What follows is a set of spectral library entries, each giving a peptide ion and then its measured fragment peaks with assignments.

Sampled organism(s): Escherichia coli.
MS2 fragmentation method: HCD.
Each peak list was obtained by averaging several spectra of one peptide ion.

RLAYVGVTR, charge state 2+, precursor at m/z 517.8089
<peaks>
• [120.08, 236]
• [129.07, 85]
• [129.10, 937]
• [129.11, 43] a1
• [130.09, 255]
• [136.08, 609] immonium Y
• [140.08, 46]
• [143.12, 78]
• [144.08, 59]
• [147.11, 396]
• [155.12, 76]
• [157.11, 150] y1-H2O
• [157.13, 108]
• [158.09, 261] y1-NH3
• [159.09, 50]
• [159.11, 49]
• [167.08, 58]
• [169.13, 79]
• [171.11, 77]
• [173.09, 66]
• [173.13, 66]
• [175.12, 999] y1
• [183.11, 237]
• [183.15, 107]
• [185.09, 60]
• [185.13, 47]
• [185.17, 257]
• [186.12, 153]
• [187.11, 37]
• [197.13, 80]
• [201.12, 318]
• [211.14, 52]
• [212.10, 44]
• [214.12, 482]
• [215.14, 171]
• [217.14, 39]
• [225.17, 109]
• [226.12, 68]
• [228.14, 133]
• [229.12, 59]
• [235.12, 59]
• [239.12, 55]
• [240.13, 74] int(GVT-H2O)
• [246.18, 51]
• [258.14, 105] int(GVT)
• [259.14, 160] y2-NH3
• [271.18, 68]
• [278.15, 88]
• [296.17, 35]
• [504.29, 60] b4
• [509.30, 494] prec-NH3 2+
• [531.33, 72] y5
• [603.36, 43] b5
• [660.38, 142] b6
• [694.39, 46] y6
• [731.46, 119] a7
• [759.45, 109] b7
• [765.43, 163] y7
• [832.51, 64]
• [878.52, 166]
• [879.51, 62]
• [920.46, 200]
• [935.45, 119]
• [975.57, 78]
</peaks>
Confidence in the match: 99%

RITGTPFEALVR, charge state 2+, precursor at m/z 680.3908
<peaks>
• [101.07, 206]
• [102.06, 224] immonium E
• [104.05, 143]
• [110.07, 514]
• [112.09, 171] immonium R-NH3
• [115.09, 118]
• [120.08, 691] immonium F
• [129.10, 619]
• [130.09, 147]
• [136.08, 395]
• [141.10, 92]
• [143.12, 138]
• [147.11, 190]
• [157.11, 221] y1-H2O
• [157.13, 143]
• [158.09, 155] y1-NH3
• [159.09, 96]
• [169.13, 109]
• [175.12, 999] y1
• [183.11, 110]
• [183.15, 152]
• [185.09, 139]
• [185.13, 189]
• [185.16, 112]
• [187.09, 201]
• [187.14, 115]
• [197.13, 152]
• [201.12, 118]
• [215.14, 357]
• [219.15, 343]
• [225.17, 325]
• [233.10, 148]
• [243.13, 319]
• [251.15, 220]
• [257.16, 165] y2-NH3
• [274.19, 208] y2
• [350.22, 123]
• [372.18, 158]
• [451.74, 120] b8 2+
• [458.31, 358] y4
• [487.26, 114] b9 2+
• [502.26, 126]
• [529.31, 172] b5
• [539.28, 95]
• [649.87, 97]
• [658.38, 469]
• [671.39, 171] prec-H2O 2+
• [671.88, 938] prec-NH3 2+
• [773.42, 206]
• [831.47, 199] y7
• [832.46, 114]
• [844.43, 258]
• [874.47, 314] a8
• [885.45, 97] b8-NH3
• [902.47, 322] b8
• [973.51, 255] b9
• [1003.51, 185]
• [1058.59, 115] a10
• [1086.59, 169] b10
• [1090.59, 205] y10
• [1116.59, 140]
• [1157.67, 159] a11
• [1185.66, 163] b11
• [1203.67, 186] y11
</peaks>
Confidence in the match: 99%